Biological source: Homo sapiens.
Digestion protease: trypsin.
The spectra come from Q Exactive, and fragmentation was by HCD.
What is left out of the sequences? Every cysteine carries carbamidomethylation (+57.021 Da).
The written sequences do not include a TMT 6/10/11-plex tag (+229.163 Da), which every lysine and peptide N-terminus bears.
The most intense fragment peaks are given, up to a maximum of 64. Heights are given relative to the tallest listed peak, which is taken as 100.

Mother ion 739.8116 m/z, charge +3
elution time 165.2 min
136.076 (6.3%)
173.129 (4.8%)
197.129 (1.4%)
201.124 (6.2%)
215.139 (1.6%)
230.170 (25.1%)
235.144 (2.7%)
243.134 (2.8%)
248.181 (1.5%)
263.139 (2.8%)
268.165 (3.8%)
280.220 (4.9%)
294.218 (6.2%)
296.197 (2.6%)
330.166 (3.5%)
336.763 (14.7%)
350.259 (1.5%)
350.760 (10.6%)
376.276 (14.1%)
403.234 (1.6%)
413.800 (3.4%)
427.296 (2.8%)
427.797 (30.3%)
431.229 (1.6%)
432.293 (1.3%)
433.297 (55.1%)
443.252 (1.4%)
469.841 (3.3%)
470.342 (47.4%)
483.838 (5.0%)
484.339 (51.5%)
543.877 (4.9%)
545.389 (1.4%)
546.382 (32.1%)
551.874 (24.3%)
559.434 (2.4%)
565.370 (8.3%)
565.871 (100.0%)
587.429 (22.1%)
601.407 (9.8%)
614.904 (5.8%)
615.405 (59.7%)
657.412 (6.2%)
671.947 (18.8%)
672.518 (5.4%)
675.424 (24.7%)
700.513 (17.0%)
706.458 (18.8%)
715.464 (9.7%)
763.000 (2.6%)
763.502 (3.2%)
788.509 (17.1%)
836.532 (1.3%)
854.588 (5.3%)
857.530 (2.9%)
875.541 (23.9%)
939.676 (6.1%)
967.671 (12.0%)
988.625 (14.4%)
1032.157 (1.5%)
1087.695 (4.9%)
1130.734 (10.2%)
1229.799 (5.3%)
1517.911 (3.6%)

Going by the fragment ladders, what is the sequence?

Charge 3+ and m/z 739.8116 put the neutral mass of the precursor at 2216.413 Da.

y ladder, read from the C-terminal end, beginning with water plus a proton (19.018):
y1 376.276: +357.258 = K(+229.16)
y2 433.297: +57.021 = G
y3 546.382: +113.085 = L/I
y4 675.424: +129.042 = E
y5 788.509: +113.085 = L/I
y6 875.541: +87.032 = S
y7 988.625: +113.084 = L/I
y8 1087.695: +99.070 = V
y? 1517.911: +430.216 = a gap of unknown composition
Remainder from the last y ion to MH+: 699.51 = a gap (could be K(+229.16) + L/I, after taking off the terminal +229.16, in either order)

Series: b; read from: N-terminus; start: a proton (1.007):
b1 587.429: +586.422 = K(+229.16) with the terminal +229.16
b2 700.513: +113.084 = L/I
b4 854.588: +154.075 = a gap (could be G + P, in either order)
b5 967.671: +113.083 = L/I
b6 1130.734: +163.063 = Y
b7 1229.799: +99.065 = V

The steps fix KL[154.075 Da]LYVLSLELGK, where a mass stands for residues that they leave open. Each L may be isoleucine.

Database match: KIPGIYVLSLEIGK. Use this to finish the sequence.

154.075: PG, 154.074 by calculation
The peptide's calculated mass is 2216.412 Da.

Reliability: near certain
Identified fragments: 376.276: y1+, 433.297: y2+, 546.382: y3+, 675.424: y4+, 788.509: y5+, 875.541: y6+, 988.625: y7+, 1087.695: y8+, 1517.911: y12+, 587.429: b1+, 294.218: b1++, 700.513: b2+, 350.760: b2++, 854.588: b4+, 427.797: b4++, 967.671: b5+, 484.339: b5++, 1130.734: b6+, 565.871: b6++, 1229.799: b7+, 615.405: b7++, 671.947: b8++, 715.464: b9++, 836.532: b11++, 657.412: y4-H2O+, 857.530: y6-H2O+, 706.458: b9-H2O++, 763.000: b10-H2O++, 559.434: a1+, 672.518: a2+, 939.676: a5+, 173.129: int LS-CO, 201.124: int LS, 215.139: int LE-CO, 235.144: int YV-CO, 243.134: int LE, 263.139: int YV, 268.165: int IPG, 330.166: int SLE, 431.229: int PGIY, 443.252: int LSLE, 136.076: imm. Y, 230.170: whole tag, 763.502: b10-H2O++ 13C